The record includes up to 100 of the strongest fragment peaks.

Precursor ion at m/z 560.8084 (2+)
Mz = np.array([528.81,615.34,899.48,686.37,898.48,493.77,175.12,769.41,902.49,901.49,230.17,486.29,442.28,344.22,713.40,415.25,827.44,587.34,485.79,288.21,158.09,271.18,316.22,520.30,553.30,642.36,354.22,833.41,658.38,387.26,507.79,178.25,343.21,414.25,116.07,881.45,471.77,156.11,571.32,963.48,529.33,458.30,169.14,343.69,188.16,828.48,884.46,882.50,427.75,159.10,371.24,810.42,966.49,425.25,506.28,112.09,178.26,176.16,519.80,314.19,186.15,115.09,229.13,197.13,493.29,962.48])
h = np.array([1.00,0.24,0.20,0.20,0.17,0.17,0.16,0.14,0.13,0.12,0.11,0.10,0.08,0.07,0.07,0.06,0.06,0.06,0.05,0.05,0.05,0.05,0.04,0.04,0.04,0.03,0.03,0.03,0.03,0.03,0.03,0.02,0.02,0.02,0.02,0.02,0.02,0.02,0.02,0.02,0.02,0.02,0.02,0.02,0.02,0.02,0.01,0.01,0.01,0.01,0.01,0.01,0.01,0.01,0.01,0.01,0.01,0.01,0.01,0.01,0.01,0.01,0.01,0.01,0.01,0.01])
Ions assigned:
175.12 y1
288.21 y2
506.28 y4
344.22 b1
415.25 b2
486.29 b3
615.34 b4
686.37 b5
833.41 b6
158.09 y1-NH3
271.18 y2-NH3
371.24 y3-CH4SO
442.28 y4-CH4SO
571.32 y5-CH4SO
642.36 y6-CH4SO
713.40 y7-CH4SO
769.41 b6-CH4SO
882.50 b7-CH4SO
316.22 a1
387.26 a2
458.30 a3
587.34 a4
658.38 a5
528.81 precursor-CH4SO^2
112.09 imm R-NH3
230.17 whole tag
Best match: [TMT6plex]-NAAEAM[Oxidation]LR - 99%
Modified residues: a TMT 6/10/11-plex tag on the N-terminus and oxidation on M6
Calculated mass: 1119.5909 Da
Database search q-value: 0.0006
Organism: Desulfitobacterium hafniense

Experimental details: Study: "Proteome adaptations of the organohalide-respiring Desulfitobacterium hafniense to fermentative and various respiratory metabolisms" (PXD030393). The sample was obtained from Desulfitobacterium hafniense DCB-2. The protein sample was treated with trypsin for digestion. Instrument and fragmentation method: Orbitrap Fusion Lumos, HCD.